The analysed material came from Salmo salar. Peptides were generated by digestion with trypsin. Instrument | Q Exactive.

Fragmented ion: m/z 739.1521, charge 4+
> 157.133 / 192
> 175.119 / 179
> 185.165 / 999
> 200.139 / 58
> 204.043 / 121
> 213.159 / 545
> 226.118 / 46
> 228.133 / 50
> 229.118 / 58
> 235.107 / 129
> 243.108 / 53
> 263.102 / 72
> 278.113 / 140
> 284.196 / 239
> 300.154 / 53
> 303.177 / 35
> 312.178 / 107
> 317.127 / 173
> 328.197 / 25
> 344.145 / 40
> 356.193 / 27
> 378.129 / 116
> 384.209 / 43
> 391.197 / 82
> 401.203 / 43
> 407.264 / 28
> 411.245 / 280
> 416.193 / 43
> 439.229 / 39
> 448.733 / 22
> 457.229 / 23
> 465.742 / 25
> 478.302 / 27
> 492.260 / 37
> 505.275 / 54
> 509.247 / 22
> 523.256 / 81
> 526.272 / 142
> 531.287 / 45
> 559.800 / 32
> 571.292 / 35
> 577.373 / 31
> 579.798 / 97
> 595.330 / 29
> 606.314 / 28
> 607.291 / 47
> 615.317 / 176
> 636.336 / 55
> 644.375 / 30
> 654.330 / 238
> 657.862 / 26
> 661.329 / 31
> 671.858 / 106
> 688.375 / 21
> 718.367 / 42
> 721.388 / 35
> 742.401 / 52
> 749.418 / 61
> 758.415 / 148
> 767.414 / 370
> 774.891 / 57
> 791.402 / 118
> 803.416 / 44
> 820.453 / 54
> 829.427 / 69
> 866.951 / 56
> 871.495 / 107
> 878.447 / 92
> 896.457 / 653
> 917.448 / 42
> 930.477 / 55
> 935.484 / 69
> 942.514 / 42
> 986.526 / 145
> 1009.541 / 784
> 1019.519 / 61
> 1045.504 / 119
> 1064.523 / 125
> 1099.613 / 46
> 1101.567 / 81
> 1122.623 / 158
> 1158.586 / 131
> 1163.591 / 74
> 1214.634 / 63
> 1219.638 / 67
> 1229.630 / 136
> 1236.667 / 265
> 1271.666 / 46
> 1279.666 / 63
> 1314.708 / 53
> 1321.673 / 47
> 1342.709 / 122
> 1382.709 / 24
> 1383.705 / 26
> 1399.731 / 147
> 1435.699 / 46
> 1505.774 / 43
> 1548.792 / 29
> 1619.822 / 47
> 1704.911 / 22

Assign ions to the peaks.
ion	m/z
y1 +R	175.119
y2 +H	312.178
y3 +V	411.245
y4 +D	526.272
y5 +Q	654.330
y6 +L	767.414
y6 2+	384.209
y7 +E	896.457
y7 2+	448.733
y8 +I	1009.541
y8 2+	505.275
y9 +I	1122.623
y10 +N	1236.667
y11 +Y	1399.731
b2 +VI	213.159
b3 +A	284.196
b13 2+	721.388
y4-NH3	509.247
y7-H2O	878.447
y10-NH3	1219.638
y11-NH3	1382.709
b9-NH3	986.526
a2	185.165
internal NI-CO	200.139
internal NI	228.133
internal LD	229.118
internal SF	235.107
internal NQ	243.108
internal YN	278.113
internal ALD	300.154
internal NQL	356.193
internal LYN	391.197
internal ALDT	401.203
internal PVNQ	439.229
y11-NH3 isotope	1383.705

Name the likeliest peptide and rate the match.
VIALDTSFRPVNQLYNIIELQDVHR (secure)

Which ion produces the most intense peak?
m/z 185.165 is a2: the first 2 residues (VI), charge 1+, minus CO.